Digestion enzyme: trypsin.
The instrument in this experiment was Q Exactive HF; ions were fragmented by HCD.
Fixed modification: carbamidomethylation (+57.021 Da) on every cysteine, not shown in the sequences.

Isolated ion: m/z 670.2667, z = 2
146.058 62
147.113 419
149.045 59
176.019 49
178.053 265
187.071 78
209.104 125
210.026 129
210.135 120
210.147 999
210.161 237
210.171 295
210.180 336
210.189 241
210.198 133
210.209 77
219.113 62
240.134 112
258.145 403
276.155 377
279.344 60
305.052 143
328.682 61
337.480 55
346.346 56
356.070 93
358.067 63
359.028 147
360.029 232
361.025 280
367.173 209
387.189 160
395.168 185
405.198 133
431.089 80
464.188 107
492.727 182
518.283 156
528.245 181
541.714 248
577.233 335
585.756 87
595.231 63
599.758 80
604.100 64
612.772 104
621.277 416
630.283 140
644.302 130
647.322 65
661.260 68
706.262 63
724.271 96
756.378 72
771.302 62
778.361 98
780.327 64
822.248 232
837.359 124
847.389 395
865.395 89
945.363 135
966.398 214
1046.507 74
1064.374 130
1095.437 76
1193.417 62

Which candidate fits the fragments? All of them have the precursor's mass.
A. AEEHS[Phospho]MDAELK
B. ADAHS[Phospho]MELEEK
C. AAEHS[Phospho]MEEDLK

The peptide is ADAHS[Phospho]MELEEK (B). Matching the b and y ions to the spectrum gives 2 for A, 14 for B and 2 for C.

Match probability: 99%
Fragment assignments: y1 = 147.11; y2 = 276.16; y3 = 405.20; y4 = 518.28; y5 = 647.32; y6 = 778.36; y7 = 945.36; y8++ = 541.71; y9++ = 577.23; b2 = 187.07; b4 = 395.17; b7 = 822.25; b9 = 1064.37; b10 = 1193.42; y2-H2O = 258.15; y3-H2O = 387.19; y7-H3PO4 = 847.39; y8-H3PO4++ = 492.73; y9-H3PO4++ = 528.25; y10-H3PO4++ = 585.76; b5-H3PO4 = 464.19; b6-H3PO4 = 595.23; b7-H3PO4 = 724.27; b8-H3PO4 = 837.36; b9-H3PO4 = 966.40; b10-H3PO4 = 1095.44; a4 = 367.17; precursor-H3PO4++ = 621.28; precursor-H2O++ = 661.26; int AH = 209.10